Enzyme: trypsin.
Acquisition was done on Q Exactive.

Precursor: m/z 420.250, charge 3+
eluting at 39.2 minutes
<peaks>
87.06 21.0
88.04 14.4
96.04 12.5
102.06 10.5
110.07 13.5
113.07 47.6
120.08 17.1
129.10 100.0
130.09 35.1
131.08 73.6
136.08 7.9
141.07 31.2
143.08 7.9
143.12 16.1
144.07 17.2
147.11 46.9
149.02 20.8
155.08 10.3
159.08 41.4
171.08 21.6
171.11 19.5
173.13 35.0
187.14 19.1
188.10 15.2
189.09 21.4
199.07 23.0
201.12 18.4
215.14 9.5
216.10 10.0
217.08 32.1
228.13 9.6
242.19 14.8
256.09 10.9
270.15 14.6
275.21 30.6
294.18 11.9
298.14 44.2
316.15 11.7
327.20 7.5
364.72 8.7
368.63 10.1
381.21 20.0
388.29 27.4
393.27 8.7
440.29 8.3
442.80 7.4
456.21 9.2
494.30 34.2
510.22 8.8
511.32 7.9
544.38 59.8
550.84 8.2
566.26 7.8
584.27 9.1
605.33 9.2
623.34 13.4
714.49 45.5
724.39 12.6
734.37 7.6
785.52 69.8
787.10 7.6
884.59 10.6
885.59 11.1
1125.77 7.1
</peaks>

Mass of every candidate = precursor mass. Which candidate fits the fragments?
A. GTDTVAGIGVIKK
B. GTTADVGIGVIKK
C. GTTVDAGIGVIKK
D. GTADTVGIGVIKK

Option A.

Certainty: 0.99
Fragment ions: 88.04 (immonium D), 129.10 (y1-18), 130.09 (y1-17), 131.08 (a2), 141.07 (b2-18), 147.11 (y1), 159.08 (b2), 228.13 (internal-VAG), 256.09 (b3-18), 275.21 (y2), 298.14 (internal-DTV-18), 316.15 (internal-DTV), 327.20 (internal-GIGV), 388.29 (y3), 393.27 (y8(2+)), 442.80 (y9(2+)), 456.21 (b5-18), 544.38 (y5), 550.84 (y11(2+)), 584.27 (b7-18), 714.49 (y7), 785.52 (y8), 884.59 (y9), 885.59 (y9+i)